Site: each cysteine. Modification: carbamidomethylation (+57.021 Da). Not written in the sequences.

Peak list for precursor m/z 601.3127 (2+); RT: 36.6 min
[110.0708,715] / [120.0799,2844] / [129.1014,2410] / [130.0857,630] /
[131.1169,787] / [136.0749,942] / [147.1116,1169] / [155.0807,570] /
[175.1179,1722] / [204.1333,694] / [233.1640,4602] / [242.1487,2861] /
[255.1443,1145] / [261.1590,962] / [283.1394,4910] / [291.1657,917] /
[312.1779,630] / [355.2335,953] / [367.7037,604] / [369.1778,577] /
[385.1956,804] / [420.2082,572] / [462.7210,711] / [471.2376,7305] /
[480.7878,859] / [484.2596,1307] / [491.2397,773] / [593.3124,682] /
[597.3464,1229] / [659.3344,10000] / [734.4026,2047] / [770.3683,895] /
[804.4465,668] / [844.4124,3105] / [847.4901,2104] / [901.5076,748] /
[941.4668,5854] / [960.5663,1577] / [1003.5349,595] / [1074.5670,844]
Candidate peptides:
1) LFPGQPAAESGK (0.99)
Formula: C54H84N14O17 | Cleavages seen: 8 of 11 | Species: Homo sapiens | Observed mass: 1200.611 Da | Residues whose order the peaks leave open: L1-F2, G4-Q5, P6-A7
Fragment assignments:
147.11: y1+
204.13: y2+
291.17: y3+
420.21: y4+
491.24: y5+
659.33: y7+
844.41: y9+
941.47: y10+
471.24: y10++
261.16: b2+
129.10: y1-H2O+
130.09: y1-NH3+
770.37: y8-NH3+
385.20: y8-H2O++
462.72: y10-NH3++
233.16: a2+
155.08: int(PG)
283.14: int(PGQ)
369.18: int(PAAE)
120.08: imm. F
Another precursor seems to contribute: LQILHIHTAR [z=2] - y1+ 175.12, b2+ 242.15, b3+ 355.23, y4+ 484.26, y5+ 597.35, y6+ 734.40, y7+ 847.49, y8+ 960.57

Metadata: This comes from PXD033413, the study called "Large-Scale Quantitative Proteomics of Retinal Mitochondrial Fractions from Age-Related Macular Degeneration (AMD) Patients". The sample was prepared from Homo sapiens. Conditions of this sample: material: retinal pigment epithelium, organelle-enriched fraction; clinical group: early AMD (Minnesota Grading System stage 2). Protease for the digest: trypsin. Recorded on Orbitrap Fusion Lumos.